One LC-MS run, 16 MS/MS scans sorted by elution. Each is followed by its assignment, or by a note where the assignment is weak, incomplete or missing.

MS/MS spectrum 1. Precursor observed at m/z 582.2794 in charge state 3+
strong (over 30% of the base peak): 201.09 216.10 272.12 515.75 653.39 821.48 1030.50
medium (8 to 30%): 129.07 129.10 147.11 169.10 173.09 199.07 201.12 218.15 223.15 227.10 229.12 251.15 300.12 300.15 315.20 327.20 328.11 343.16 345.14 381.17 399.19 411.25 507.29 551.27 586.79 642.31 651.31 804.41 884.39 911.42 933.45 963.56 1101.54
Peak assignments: no ion series assigned
Possible peptides: not identified

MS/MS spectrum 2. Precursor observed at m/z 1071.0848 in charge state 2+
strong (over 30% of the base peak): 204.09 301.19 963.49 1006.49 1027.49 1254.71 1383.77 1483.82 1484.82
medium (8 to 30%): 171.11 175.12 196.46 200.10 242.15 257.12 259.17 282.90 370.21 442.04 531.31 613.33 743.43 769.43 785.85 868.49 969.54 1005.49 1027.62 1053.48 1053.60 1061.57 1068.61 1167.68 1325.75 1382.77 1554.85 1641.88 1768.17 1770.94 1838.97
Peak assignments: 171.11: b2, 200.10: int. AQ, 242.15: b3, 257.12: int. QQ, 301.19: y3, 370.21: b4, 613.33: y6, 769.43: y7, 868.49: y8, 969.54: y9, 1061.57: p-NH3²⁺, 1068.61: y10, 1167.68: y11, 1254.71: y12, 1325.75: y13, 1382.77: y14, 1383.77: y14+i, 1483.82: y15, 1484.82: y15+i, 1554.85: y16, 1641.88: y17, 1838.97: b19
Possible peptides:
1) VAAQQSATGASVVTVRPSQPGK isolated at M+2	0.99

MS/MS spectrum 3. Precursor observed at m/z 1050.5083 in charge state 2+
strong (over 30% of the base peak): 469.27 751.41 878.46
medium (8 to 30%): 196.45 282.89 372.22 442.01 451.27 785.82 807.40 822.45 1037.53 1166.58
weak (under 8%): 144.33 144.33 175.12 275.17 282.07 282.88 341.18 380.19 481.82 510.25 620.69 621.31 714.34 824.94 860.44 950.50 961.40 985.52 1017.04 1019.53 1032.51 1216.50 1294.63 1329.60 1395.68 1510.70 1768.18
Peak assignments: 275.17: y3, 372.22: y4, 380.19: int. PGQP, 469.27: y5, 751.41: y8, 822.45: y9, 950.50: y11, 1019.53: y12-H2O, 1037.53: y12, 1166.58: y13, 1294.63: y14, 1329.60: b14-H2O, 1395.68: y15, 1510.70: y16
Possible peptides:
1) LSVSSNDTQESGAAPGQPPGAK isolated at M+2	0.98

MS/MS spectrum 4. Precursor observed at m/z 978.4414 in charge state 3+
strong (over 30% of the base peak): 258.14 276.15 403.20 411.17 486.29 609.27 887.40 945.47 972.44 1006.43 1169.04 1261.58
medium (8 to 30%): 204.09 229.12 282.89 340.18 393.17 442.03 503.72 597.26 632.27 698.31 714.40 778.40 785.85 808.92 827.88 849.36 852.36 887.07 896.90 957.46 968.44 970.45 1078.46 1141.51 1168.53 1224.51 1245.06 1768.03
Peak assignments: 258.14: y2-H2O, 276.15: y2, 340.18: int. EPI, 393.17: b3-H2O, 411.17: b3, 486.29: y4, 597.26: b4, 698.31: b5, 778.40: y6, 887.07: y23³⁺, 887.40: y16-H2O²⁺, 972.44: p-NH3³⁺, 1141.51: b9, 1168.53: y21²⁺, 1261.58: y22²⁺
Possible peptides:
1) WSHWTNSNKPDKGDQNSGDYEPIEK isolated at M+1	0.45
2) WSHWTNSNKPDKGDQN[Deamidated]SGDYEPIEK	0.25
3) WSHWTNSNKPDKGDQ[Deamidated]NSGDYEPIEK	0.10

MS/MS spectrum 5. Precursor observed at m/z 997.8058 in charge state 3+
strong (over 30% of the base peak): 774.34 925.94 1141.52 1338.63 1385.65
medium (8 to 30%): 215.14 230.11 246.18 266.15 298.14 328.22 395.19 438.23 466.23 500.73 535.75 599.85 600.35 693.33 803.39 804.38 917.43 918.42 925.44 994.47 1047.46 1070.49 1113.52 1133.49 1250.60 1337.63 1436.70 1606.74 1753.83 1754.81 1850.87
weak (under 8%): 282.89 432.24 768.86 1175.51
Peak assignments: 246.18: y2, 266.15: int. APP, 298.14: int. PAE, 395.19: int. PPAE, 432.24: y4, 466.23: int. PPAEA, 535.75: b9²⁺, 693.33: y13²⁺, 774.34: b6, 803.39: y8, 917.43: y18-NH3²⁺, 918.42: y9, 925.94: y18²⁺, 1047.46: y10, 1070.49: b9, 1113.52: a10, 1141.52: b10, 1175.51: y11, 1385.65: y13, 1606.74: b15, 1850.87: y18
Possible peptides:
1) FPEREDPQAAPPAEAPIQEN[Deamidated]GEANGEVK	0.70
2) FPEREDPQAAPPAEAPIQENGEAN[Deamidated]GEVK	0.15

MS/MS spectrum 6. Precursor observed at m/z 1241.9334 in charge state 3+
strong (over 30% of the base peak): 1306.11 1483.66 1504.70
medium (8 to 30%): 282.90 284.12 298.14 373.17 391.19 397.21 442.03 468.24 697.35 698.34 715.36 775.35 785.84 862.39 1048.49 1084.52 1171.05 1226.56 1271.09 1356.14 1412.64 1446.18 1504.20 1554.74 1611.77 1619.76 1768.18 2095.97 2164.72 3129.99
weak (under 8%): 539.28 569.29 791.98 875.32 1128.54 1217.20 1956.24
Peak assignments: 284.12: int. DAP, 298.14: b3-H2O, 373.17: int. DSVA, 391.19: y3, 397.21: b4-H2O, 468.24: b5-H2O, 539.28: int. PEAVAA, 697.35: b7-H2O, 698.34: b7-NH3, 715.36: b7, 775.35: y7, 862.39: y8, 1048.49: y20²⁺, 1171.05: y23²⁺, 1226.56: y24-NH3²⁺, 1306.11: y26²⁺, 1412.64: y13, 1483.66: y14, 1504.20: y30²⁺, 1504.70: y30²⁺+i, 1554.74: y31²⁺, 2095.97: y20
Possible peptides:
1) LDSVAQTPEAVAAQSSAPSLTVDAPSHQTSPTADSER isolated at M+2	0.90

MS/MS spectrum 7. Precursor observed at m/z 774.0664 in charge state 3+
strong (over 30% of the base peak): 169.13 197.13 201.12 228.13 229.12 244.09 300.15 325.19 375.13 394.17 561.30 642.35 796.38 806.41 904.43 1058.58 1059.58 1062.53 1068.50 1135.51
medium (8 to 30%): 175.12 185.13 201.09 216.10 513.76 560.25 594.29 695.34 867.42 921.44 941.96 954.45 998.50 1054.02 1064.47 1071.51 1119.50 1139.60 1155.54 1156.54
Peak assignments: 169.13: a2, 197.13: b2, 201.12: int. LS, 228.13: int. VQ, 325.19: b3, 394.17: y3, 513.76: b9²⁺, 561.30: b10-H2O²⁺, 594.29: y5, 695.34: y6, 796.38: y7, 867.42: y8, 941.96: y17²⁺, 954.45: y9, 998.50: y18²⁺, 1054.02: y19-NH3²⁺, 1062.53: y19²⁺, 1068.50: y10, 1139.60: b10
Possible peptides:
1) PVQLSDRETLLNSATTSLC[Carbamidomethyl]SK	0.99

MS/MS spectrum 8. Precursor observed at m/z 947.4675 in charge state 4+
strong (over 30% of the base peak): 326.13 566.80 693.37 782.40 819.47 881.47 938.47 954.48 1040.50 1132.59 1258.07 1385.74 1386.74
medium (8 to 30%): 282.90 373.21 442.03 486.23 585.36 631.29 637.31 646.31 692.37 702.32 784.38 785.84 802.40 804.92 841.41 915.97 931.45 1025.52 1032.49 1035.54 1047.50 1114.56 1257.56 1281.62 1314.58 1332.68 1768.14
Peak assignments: 693.37: b16²⁺, 782.40: b10, 881.47: b11, 1035.54: b13, 1385.74: b16, 1386.74: b16+i
Possible peptides:
1) GSPRGGGGGVVPGRPPSSTYQPQSDYSRYPNNISHR isolated at M+2	0.45

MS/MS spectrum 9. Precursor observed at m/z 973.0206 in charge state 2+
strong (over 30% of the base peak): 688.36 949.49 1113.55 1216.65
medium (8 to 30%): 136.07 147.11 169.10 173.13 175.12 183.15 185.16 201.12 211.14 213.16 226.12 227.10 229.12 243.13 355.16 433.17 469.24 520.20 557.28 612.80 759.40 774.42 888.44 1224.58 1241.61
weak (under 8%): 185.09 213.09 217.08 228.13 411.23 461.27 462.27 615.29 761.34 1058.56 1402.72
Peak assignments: 136.07: Y immonium, 147.11: y1, 185.16: a2, 213.16: b2, 355.16: int. GEPA, 461.27: y4, 949.49: y8, 1216.65: y11, 1402.72: y13
Possible peptides:
1) VLIDTGEPAVPEYVSNLK isolated at M+1	0.90

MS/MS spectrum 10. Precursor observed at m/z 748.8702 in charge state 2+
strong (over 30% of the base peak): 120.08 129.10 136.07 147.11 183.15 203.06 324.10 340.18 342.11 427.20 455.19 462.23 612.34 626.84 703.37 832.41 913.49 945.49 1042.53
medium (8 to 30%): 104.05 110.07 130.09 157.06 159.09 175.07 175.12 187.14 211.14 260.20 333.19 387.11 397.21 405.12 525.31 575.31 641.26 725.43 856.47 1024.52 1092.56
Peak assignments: 104.05: M immonium, 110.07: H immonium, 129.10: y1-H2O, 130.09: y1-NH3, 147.11: y1, 183.15: int. PI-CO, 211.14: int. PI, 260.20: y2, 324.10: b3-H2O, 340.18: int. PIE, 342.11: b3, 397.21: int. PIEG, 427.20: a4, 455.19: b4, 525.31: y4, 612.34: y5, 626.84: y11²⁺, 641.26: b6, 725.43: y6, 856.47: y7, 913.49: y8, 1024.52: y9-H2O, 1042.53: y9
Possible peptides:
1) C[Pyro-carbamidomethyl]TPIEGMLSHQLK	0.75

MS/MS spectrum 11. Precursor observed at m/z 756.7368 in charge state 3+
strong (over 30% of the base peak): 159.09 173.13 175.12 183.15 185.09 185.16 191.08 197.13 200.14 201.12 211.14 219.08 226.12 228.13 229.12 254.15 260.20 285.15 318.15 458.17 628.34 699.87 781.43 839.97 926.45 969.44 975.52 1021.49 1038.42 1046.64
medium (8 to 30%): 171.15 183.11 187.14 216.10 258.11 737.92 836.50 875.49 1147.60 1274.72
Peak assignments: 175.12: y1, 191.08: a2, 219.08: b2, 254.15: b3-CH4SO, 318.15: b3, 737.92: y13²⁺, 836.50: y7, 839.97: y15²⁺, 875.49: y16²⁺, 975.52: y18²⁺, 1046.64: y9, 1274.72: y11
Possible peptides:
1) M[Oxidation]AVEAAGFSLNNPLHQIIVAR isolated at M+1	0.90

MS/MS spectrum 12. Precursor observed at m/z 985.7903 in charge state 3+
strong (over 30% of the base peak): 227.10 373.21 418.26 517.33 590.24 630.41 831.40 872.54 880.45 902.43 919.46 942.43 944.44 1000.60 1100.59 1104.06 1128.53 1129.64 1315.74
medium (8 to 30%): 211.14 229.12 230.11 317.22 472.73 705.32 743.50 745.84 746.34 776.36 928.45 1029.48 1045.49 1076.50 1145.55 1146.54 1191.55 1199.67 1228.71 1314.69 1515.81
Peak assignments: 211.14: b2, 373.21: y3, 472.73: y9²⁺, 705.32: y6, 776.36: y7, 880.45: y9-CH4SO, 942.43: b9, 944.44: y9, 1029.48: b10, 1045.49: y10, 1128.53: y11-H2O, 1146.54: y11
Possible peptides:
1) PLSTDEALDSLSAGFMSSTTPAAGM[Oxidation]QPEK	0.90

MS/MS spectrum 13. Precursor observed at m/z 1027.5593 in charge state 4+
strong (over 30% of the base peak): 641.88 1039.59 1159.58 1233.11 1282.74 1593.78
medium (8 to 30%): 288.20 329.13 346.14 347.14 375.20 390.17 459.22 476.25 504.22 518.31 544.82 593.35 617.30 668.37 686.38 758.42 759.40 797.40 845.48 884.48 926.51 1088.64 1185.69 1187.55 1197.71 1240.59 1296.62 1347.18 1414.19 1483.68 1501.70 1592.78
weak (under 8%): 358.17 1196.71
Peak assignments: 358.17: b3-NH3, 375.20: b3, 459.22: b4-NH3, 476.25: b4, 544.82: y10²⁺, 593.35: y11²⁺, 641.88: y12²⁺, 668.37: b6-H2O, 686.38: b6, 884.48: b8, 1088.64: y10, 1185.69: y11, 1282.74: y12
Possible peptides:
1) QVFTPLPTPSVN[Deamidated]TENSVSRVVTTQQLPPPPQLQPAIPK	0.20
2) QVFTPLPTPSVNTEN[Deamidated]SVSRVVTTQQLPPPPQLQPAIPK	0.20
3) QVFTPLPTPSVNTENSVSRVVTTQQLPPPPQLQPAIPK isolated at M+1	0.10

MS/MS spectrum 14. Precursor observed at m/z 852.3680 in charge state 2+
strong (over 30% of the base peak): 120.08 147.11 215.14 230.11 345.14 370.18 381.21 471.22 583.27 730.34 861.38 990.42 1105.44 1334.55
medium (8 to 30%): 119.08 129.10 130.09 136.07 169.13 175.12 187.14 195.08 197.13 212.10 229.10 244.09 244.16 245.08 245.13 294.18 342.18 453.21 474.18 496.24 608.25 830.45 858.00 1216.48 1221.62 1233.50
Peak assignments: 120.08: F immonium, 129.10: y1-H2O, 130.09: y1-NH3, 147.11: y1, 187.14: int. IT-CO, 197.13: int. IT-H2O, 212.10: int. TQ-H2O, 215.14: int. IT, 229.10: a2, 230.11: int. TQ, 244.09: int. QD, 245.08: int. DE, 294.18: y2, 342.18: a3, 345.14: int. TQD, 370.18: b3, 381.21: y3, 453.21: b4-H2O, 471.22: b4, 474.18: int. TQDE, 496.24: y4, 583.27: y5, 608.25: y10-H2O²⁺, 730.34: y6, 861.38: y7, 990.42: y8, 1105.44: y9, 1216.48: y10-NH3, 1233.50: y10, 1334.55: y11
Possible peptides:
1) C[Pyro-carbamidomethyl]IITQDEMFSDSFK	0.70

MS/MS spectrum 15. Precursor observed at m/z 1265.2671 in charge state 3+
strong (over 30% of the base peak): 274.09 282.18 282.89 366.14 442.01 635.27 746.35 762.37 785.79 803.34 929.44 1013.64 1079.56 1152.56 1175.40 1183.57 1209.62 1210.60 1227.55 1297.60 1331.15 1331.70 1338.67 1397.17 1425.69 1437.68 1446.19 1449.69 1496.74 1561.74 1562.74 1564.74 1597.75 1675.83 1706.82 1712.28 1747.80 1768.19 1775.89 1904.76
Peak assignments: 282.18: b3-H2O, 803.34: b8, 1079.56: y9, 1152.56: y20²⁺, 1210.60: y10, 1331.15: y23²⁺, 1338.67: y11, 1425.69: y12, 1437.68: y25-NH3²⁺, 1446.19: y25²⁺, 1562.74: y13, 1675.83: y14
Possible peptides:
1) VSLADDSDVTEEDIESELAVIHSQMAYIMQLQGR isolated at M+1	0.90

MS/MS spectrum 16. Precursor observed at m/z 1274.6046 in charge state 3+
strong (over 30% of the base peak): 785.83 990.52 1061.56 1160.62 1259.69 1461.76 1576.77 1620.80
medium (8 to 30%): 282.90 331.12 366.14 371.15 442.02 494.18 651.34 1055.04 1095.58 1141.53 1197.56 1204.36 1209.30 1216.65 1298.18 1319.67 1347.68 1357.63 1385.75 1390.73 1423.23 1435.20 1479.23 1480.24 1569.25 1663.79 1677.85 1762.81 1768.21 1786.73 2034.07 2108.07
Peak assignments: 494.18: b5, 651.34: y5, 990.52: y8, 1061.56: y9, 1095.58: y19²⁺, 1160.62: y10, 1259.69: y11, 1390.73: y12, 1435.20: y24²⁺, 1461.76: y13, 1576.77: y26²⁺, 1663.79: y28²⁺, 1786.73: b15, 2034.07: y18
Possible peptides:
1) DSYGASSPWC[Carbamidomethyl]DYQLRPNFTIAMVVAPELFTVER isolated at M+2	0.70
2) DSYGASSPWC[Carbamidomethyl]DYQ[Deamidated]LRPNFTIAMVVAPELFTVER isolated at M+1	0.10
3) DSYGASSPWC[Carbamidomethyl]DYQLRPN[Deamidated]FTIAMVVAPELFTVER isolated at M+1	0.10

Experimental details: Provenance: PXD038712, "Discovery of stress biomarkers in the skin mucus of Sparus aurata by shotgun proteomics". Sample from Sparus aurata. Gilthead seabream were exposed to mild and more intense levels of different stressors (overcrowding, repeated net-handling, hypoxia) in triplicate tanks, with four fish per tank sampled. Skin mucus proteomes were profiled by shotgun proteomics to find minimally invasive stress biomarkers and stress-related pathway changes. The sample: material: skin mucus; treatment: hypoxia. The sample was digested using trypsin. For these measurements the instrument was Q Exactive.